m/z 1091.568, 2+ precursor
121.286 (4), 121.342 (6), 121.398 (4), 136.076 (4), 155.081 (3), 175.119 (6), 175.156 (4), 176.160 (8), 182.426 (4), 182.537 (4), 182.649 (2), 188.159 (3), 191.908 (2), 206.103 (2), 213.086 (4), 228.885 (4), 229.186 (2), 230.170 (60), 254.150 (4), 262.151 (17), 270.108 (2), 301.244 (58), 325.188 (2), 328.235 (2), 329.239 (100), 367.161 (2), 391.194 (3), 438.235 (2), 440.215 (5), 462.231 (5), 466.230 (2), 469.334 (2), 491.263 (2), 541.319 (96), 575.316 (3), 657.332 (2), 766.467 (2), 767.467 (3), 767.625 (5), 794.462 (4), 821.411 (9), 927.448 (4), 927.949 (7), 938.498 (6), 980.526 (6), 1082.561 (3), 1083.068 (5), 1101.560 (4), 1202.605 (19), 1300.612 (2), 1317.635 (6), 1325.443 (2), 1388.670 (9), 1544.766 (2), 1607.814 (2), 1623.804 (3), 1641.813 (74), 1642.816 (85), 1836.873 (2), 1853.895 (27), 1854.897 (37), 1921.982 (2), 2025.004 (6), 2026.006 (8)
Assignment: (+229.16)-VPDPGVADTYSYLLAESR (confidence 99%)
Chemical formula: C95[13C]4H153N22[15N]O32
Cleavages seen: 13 of 17
Measured neutral mass: 2181.121 Da
Order not shown by the fragments: P2-D3, G5-V6, S11-L13
Identified fragments: 136.076 -> immonium Y; 155.081 -> int. PG; 175.119 -> y1; 213.086 -> int. PD; 230.170 -> intact tag; 254.150 -> int. PGV; 262.151 -> y2; 270.108 -> int. DPG; 301.244 -> a1; 325.188 -> int. PGVA; 329.239 -> b1; 367.161 -> int. PDPG; 391.194 -> y3; 440.215 -> int. PGVAD; 462.231 -> y4; 466.230 -> int. PDPGV; 541.319 -> b3; 575.316 -> y5; 766.467 -> a6; 794.462 -> b6; 821.411 -> y15 2+; 927.448 -> y17 2+; 927.949 -> y17 2+ iso1; 938.498 -> y8; 980.526 -> b8; 1082.561 -> precursor-H2O 2+; 1083.068 -> precursor-H2O 2+ iso1; 1101.560 -> y9; 1202.605 -> y10; 1300.612 -> y11-NH3; 1317.635 -> y11; 1388.670 -> y12; 1544.766 -> y14; 1607.814 -> b13; 1623.804 -> y15-H2O; 1641.813 -> y15; 1642.816 -> y15 iso1; 1836.873 -> y17-NH3; 1853.895 -> y17; 1854.897 -> y17 iso1

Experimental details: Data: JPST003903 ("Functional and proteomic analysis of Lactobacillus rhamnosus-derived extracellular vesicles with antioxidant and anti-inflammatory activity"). The sample was obtained from Lacticaseibacillus rhamnosus. Conditions of this sample: strain: BS-Pro-8 (KCTC 15876BP); material: bacterial vesicles (extracellular vesicles and cell-derived vesicles, pooled); method: TMT 6-plex, nano-LC C18, Orbitrap Exploris 480; tmt channels: extracellular vesicles and cell-derived vesicles. Protease: trypsin. MS/MS fragmentation: HCD.